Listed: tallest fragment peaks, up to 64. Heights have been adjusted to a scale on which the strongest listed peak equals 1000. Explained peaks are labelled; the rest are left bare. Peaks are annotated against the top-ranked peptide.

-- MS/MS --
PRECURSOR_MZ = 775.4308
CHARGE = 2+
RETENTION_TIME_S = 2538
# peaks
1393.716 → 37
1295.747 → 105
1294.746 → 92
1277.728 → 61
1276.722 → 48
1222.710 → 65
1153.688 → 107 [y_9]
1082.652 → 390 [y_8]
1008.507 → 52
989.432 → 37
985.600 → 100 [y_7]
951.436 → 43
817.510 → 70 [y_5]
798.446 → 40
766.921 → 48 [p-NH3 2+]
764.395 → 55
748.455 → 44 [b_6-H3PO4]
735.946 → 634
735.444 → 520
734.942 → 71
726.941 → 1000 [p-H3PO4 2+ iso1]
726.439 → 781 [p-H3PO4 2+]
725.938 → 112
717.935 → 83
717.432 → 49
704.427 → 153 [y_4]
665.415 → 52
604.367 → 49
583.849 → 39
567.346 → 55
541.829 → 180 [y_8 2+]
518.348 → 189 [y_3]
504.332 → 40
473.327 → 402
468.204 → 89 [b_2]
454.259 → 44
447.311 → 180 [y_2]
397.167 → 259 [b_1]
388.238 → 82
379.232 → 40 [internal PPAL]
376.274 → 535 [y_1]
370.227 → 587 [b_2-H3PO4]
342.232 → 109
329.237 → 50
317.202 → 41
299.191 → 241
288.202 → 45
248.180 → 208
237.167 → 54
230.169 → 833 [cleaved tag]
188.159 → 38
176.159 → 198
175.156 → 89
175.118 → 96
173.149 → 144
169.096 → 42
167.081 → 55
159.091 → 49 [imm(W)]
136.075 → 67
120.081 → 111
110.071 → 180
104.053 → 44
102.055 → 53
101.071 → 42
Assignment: [+229.1629]-S[+79.9663]APPALWAAK[+229.1629] (0.99)
Modifications: a TMT 6/10/11-plex tag on the N-terminus, phosphorylation on S1 and a TMT 6/10/11-plex tag on K10 | Molecular formula: C64[13C]8H115N14[15N]2O19P | Calculated mass: 1548.8471 Da | Mass error: -0.0 ppm | Matched intensity: 54% | Bond coverage: 8 of 9 | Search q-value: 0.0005 | Source protein: BCL2 associated agonist of cell death b isoform X1 (badb, A0AC58G053) | Order not shown by the fragments: P4-A5

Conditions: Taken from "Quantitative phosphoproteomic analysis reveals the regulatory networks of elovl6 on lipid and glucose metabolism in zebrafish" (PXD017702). organism=Danio rerio. Sample details: material: liver; extract: IMAC phosphopeptide enrichment; tmt mix: wild type and elovl6 knockout livers. Cleaved with trypsin. MS2 spectra: HCD, acquired on Q Exactive Plus.